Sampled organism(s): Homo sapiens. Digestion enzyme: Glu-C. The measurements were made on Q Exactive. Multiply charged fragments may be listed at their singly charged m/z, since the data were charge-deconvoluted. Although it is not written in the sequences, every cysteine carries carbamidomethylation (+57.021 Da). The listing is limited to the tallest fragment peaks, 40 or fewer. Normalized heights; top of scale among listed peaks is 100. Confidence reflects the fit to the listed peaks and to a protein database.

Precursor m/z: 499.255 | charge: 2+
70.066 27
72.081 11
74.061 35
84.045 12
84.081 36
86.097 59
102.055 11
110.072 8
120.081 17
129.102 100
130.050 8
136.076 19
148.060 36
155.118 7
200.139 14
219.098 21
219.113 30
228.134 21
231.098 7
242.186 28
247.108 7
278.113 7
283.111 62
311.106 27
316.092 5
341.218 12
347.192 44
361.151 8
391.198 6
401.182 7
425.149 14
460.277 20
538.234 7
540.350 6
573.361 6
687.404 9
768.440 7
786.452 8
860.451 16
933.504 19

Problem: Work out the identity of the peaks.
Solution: 148.060 [y1], 219.098 [y2], 347.192 [y3], 460.277 [y4], 573.361 [y5], 687.404 [y6], 311.106 [b2], 425.149 [b3], 538.234 [b4], 130.050 [y1-H2O], 247.108 [b2-CH4SO], 361.151 [b3-CH4SO], 786.452 [b7-CH4SO], 283.111 [a2], 200.139 [int(KA)], 228.134 [int(NI)], 242.186 [int(LK)], 278.113 [int(YN)], 341.218 [int(NIL)], 391.198 [int(YNI)], 84.045 [imm(E-H2O)], 84.081 [imm(K-NH3)], 86.097 [imm(L/I)], 102.055 [imm(E)], 136.076 [imm(Y)]

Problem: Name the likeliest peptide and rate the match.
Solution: M[+15.9949]YNILKAE (confident)

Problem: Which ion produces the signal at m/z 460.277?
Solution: m/z 460.277: y4, the last 4 residues (LKAE), charge 1+.

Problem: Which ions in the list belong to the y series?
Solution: y1, y2, y3, y4, y5 and y6.

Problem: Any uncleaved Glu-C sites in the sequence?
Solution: Zero missed sites.

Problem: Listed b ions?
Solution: b2, b3 and b4.